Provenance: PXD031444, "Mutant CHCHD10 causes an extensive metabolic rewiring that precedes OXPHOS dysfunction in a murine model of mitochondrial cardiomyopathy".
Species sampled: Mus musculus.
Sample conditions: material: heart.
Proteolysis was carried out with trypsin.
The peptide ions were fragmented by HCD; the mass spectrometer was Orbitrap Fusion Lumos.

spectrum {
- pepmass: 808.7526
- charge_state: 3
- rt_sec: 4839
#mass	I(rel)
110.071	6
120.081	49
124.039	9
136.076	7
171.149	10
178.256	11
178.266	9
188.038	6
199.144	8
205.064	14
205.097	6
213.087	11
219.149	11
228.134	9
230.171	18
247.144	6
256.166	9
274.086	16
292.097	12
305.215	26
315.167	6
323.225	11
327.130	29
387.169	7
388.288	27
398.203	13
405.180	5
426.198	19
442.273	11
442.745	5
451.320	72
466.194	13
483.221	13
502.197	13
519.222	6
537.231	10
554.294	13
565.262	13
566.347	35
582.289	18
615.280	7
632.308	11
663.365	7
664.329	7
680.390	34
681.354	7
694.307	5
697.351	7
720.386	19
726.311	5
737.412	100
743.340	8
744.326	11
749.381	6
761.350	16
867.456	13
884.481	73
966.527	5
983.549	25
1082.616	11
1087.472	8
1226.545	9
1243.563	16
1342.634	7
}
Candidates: {"GM[+15.9949]SLNLEPDNVGVVVFGNDK[+304.2071]": "99%"}
Elemental formula: C99[13C]7H171N25[15N]2O35S; Precursor error: +1.3 ppm; Matched intensity: 79%; Backbone bonds with an ion: 15 of 19; Source protein: ATP synthase F(1) complex subunit alpha, mitochondrial (Atp5f1a, Q03265); Residues: 104-123; Organism: Mus musculus; Residues whose order the peaks leave open: G1-M2, P8-N10, V11-G12
Identified fragments: 737.412 y4, 884.481 y5, 451.320 y1, 120.081 immonium F, 566.347 y2, 680.390 y3, 327.130 internal PDN, 305.215 tag ion, 983.549 y6, 720.386 y4-NH3, 426.198 internal PDNV, 582.289 internal PDNVGV, 761.350 b7, 274.086 b3-H2O, 1243.563 b12, 205.064 b2, 867.456 y5-NH3, 502.197 b5-NH3, 483.221 internal PDNVG, 292.097 b3, 744.326 b7-NH3, 219.149 internal VF-CO, 632.308 b6, 1082.616 y7, 213.087 internal PD, 171.149 internal VV-CO, 256.166 internal VGV, 1226.545 b12-NH3, 228.134 internal LN, 743.340 b7-H2O, 199.144 internal VV, 1087.472 b10, 663.365 y3-NH3, 615.280 b6-NH3, 387.169 b4-H2O, 697.351 b7-CH4SO, 1342.634 b13, 205.097 internal FG, 247.144 internal VF, 519.222 b5, 315.167 internal SLN, 405.180 b4, 442.745 y5^2, 966.527 y6-NH3